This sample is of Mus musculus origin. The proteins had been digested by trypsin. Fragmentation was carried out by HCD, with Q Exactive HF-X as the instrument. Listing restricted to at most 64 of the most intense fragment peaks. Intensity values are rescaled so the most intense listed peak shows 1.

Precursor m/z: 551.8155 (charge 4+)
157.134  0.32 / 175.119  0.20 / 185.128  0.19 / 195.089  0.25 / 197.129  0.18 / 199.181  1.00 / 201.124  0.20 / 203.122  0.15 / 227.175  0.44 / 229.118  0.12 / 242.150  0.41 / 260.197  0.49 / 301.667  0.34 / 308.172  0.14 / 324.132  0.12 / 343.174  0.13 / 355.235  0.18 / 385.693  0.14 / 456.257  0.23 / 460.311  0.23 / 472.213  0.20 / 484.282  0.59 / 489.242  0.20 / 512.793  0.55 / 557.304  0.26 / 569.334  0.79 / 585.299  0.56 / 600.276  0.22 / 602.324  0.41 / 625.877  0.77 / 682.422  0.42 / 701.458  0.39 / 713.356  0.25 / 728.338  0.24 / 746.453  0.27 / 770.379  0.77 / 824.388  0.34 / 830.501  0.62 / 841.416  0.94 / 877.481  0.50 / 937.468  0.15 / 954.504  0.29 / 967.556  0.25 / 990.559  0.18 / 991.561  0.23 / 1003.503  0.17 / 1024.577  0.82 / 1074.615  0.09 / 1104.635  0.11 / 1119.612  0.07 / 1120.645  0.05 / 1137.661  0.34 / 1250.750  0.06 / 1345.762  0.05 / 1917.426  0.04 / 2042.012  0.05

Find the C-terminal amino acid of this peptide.
The residue is lysine (K).

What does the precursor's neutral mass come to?
Evaluating 4 × (m/z − 1.00728) gives 2203.233 Da.

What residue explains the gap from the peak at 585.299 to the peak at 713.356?
Here the gap is 128.057, a match for glutamine (Q) with its residue mass of 128.059.

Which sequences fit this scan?
LARDEQGALLLGHELQSLLK [99%]

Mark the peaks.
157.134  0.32 a2 / 175.119  0.20 unknown / 185.128  0.19 b2 / 195.089  0.25 internal GH / 197.129  0.18 unknown / 199.181  1.00 internal LL-28 / 201.124  0.20 internal SL / 203.122  0.15 unknown / 227.175  0.44 internal LL / 229.118  0.12 unknown / 242.150  0.41 internal LQ / 260.197  0.49 y2 / 301.667  0.34 unknown / 308.172  0.14 internal LGH / 324.132  0.12 internal GHE / 343.174  0.13 internal ARD / 355.235  0.18 internal GALL / 385.693  0.14 b7^2 / 456.257  0.23 b4 / 460.311  0.23 y4 / 472.213  0.20 internal ARDE / 484.282  0.59 y8^2 / 489.242  0.20 unknown / 512.793  0.55 y9^2 / 557.304  0.26 a5 / 569.334  0.79 y10^2 / 585.299  0.56 b5 / 600.276  0.22 unknown / 602.324  0.41 unknown / 625.877  0.77 y11^2 / 682.422  0.42 y12^2 / 701.458  0.39 y6 / 713.356  0.25 b6 / 728.338  0.24 unknown / 746.453  0.27 y14^2 / 770.379  0.77 b7 / 824.388  0.34 b8-17 / 830.501  0.62 y7 / 841.416  0.94 b8 / 877.481  0.50 unknown / 937.468  0.15 b9-17 / 954.504  0.29 b9 / 967.556  0.25 y8 / 990.559  0.18 unknown / 991.561  0.23 unknown / 1003.503  0.17 unknown / 1024.577  0.82 y9 / 1074.615  0.09 unknown / 1104.635  0.11 unknown / 1119.612  0.07 unknown / 1120.645  0.05 y10-17 / 1137.661  0.34 y10 / 1250.750  0.06 y11 / 1345.762  0.05 unknown / 1917.426  0.04 unknown / 2042.012  0.05 unknown

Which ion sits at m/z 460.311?
Peak m/z 460.311 -> y4: the last 4 residues (SLLK), charge 1+.

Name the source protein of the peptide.
High mobility group protein 2-like 1 (Hmgxb4, Q80Y32), residues 227 to 246.

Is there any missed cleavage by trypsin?
The number of missed sites is 1: after R3.

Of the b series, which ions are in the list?
b2, b4, b5, b6, b7, b8 and b9.